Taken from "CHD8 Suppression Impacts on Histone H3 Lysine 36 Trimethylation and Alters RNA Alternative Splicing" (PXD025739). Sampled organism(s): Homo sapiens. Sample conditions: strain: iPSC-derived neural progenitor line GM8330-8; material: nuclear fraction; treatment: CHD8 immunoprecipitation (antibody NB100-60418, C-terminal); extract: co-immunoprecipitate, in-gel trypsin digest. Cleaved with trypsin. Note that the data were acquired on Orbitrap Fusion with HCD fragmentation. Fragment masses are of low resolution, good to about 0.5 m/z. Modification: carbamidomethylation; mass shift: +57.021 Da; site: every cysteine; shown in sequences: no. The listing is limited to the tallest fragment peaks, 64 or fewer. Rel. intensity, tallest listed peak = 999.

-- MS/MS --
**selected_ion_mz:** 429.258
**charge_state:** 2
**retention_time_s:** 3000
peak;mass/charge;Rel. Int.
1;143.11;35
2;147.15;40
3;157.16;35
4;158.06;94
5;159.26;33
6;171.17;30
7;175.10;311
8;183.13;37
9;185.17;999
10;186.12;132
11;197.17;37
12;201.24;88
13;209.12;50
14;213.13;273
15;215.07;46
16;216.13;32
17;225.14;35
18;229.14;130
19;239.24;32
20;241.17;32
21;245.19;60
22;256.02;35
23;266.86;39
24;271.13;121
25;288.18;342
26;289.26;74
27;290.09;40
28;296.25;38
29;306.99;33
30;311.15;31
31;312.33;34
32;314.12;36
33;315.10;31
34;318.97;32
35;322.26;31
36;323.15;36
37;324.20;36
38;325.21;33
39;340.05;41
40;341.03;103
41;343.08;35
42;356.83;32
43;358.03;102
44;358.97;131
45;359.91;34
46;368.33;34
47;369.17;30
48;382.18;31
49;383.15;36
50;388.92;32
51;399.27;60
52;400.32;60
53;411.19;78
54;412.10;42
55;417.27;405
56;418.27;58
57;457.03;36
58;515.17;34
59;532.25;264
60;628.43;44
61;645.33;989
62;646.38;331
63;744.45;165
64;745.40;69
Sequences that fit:
1. LVLDQ(+0.98)LR [98%]
Calculated mass: 856.5018 Da; Cleavages seen: 6 of 6
Assignments:
158.06  y1-NH3
175.10  y1
185.17  a2
213.13  b2
271.13  y2-NH3
288.18  y2
417.27  y3
418.27  y3+i
532.25  y4
645.33  y5
646.38  y5+i
744.45  y6
745.40  y6+i